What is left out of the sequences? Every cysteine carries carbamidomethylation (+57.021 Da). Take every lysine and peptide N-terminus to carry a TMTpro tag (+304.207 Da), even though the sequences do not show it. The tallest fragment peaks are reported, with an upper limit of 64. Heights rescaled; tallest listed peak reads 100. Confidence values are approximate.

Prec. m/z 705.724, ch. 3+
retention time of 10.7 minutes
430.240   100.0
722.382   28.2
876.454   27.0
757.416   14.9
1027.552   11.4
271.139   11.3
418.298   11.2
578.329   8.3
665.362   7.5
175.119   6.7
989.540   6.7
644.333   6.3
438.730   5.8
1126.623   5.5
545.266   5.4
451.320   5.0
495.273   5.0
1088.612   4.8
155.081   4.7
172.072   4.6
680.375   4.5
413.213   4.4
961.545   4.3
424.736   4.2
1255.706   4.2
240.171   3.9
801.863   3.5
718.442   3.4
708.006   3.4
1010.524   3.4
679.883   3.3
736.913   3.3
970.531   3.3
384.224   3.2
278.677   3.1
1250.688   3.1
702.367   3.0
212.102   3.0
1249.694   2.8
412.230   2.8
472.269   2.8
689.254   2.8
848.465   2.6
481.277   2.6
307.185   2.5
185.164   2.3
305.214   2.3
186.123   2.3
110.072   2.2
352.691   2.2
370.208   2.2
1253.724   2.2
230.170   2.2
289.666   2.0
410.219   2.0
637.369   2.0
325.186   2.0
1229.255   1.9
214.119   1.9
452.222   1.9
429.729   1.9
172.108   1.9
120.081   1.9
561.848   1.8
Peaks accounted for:
mz,ion
430.240,y4
722.382,b4
876.454,b6
757.416,y7
1027.552,y10
271.139,VGN internal
418.298,b1
578.329,b2
665.362,b3
175.119,y1
989.540,b7
644.333,y6
1126.623,y11
545.266,y5
1088.612,b8
155.081,GP internal
172.072,GN internal
413.213,y4-NH3
961.545,a7
1010.524,y10-NH3
970.531,y9
384.224,IVGN internal
212.102,GPG internal
412.230,y4-H2O
848.465,a6
305.214,whole tag
186.123,NV-CO internal
370.208,y7-H2O^2
637.369,a3
325.186,GPGI internal
214.119,NV internal
Best match: LCSGPGIVGNVLVDPSAR (firm)
Monoisotopic mass: 2114.1479 Da
Share of listed intensity explained: 75%
Bond coverage: 13 of 17
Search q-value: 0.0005
From protein: Mannose-1-phosphate guanylyltransferase catalytic subunit beta (GMPPB, Q9Y5P6)
Position in protein: 244-261
Measured neutral mass: 2114.150 Da

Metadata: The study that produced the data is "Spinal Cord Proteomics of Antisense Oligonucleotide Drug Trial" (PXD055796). Origin (species): Homo sapiens. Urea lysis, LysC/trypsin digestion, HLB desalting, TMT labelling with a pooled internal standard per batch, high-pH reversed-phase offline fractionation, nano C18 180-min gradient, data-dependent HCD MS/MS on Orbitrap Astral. Experimental condition: run type: fraction series; material: spinal cord tissue; extract: high-pH reversed-phase peptide fraction; fraction: 06. Enzyme: trypsin. The measurements used Orbitrap Astral as the mass spectrometer and HCD for fragmentation.